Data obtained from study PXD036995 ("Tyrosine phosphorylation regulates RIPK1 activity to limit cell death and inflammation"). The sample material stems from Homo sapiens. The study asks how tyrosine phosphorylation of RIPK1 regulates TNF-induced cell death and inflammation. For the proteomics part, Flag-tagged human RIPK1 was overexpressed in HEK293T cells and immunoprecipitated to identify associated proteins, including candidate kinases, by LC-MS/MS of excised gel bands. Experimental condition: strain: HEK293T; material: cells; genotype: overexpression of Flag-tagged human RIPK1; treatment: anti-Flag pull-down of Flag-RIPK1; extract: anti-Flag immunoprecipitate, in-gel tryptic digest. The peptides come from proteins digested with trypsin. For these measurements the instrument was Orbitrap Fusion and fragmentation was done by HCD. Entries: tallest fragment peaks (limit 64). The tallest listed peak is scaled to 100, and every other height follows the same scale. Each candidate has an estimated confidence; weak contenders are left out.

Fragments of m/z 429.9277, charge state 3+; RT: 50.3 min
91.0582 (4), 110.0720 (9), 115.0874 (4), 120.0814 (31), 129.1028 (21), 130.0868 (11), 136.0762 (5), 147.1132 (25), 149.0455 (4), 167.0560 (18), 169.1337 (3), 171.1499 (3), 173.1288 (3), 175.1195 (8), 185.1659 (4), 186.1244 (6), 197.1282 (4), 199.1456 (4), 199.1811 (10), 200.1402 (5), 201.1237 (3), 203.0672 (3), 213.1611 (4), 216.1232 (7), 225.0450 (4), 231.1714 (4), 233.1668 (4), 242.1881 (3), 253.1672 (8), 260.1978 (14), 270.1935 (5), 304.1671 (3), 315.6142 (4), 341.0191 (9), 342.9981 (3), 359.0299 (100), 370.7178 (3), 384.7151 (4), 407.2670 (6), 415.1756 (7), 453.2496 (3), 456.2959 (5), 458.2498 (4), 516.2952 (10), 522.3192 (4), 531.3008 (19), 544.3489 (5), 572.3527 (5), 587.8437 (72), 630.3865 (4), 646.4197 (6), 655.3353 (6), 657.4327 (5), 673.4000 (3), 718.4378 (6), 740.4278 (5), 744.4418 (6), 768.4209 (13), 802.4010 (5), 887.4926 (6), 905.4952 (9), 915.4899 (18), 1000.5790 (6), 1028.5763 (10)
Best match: ILRPGGC(pam)LFLK
Estimated probability: 0.70
Fragment ions: y10 2+ (587.8437) | imm. F (120.0814) | y1 (147.1132) | y1-H2O (129.1028) | y9 2+ (531.3008) | y2 (260.1978) | b7 (768.4209) | y1-NH3 (130.0868) | a2 (199.1811) | b9 (1028.5763) | y8 (905.4952) | a9 (1000.5790) | y3 (407.2670) | a7 (740.4278) | b7 2+ (384.7151) | y8 2+ (453.2496) | y2-H2O (242.1881)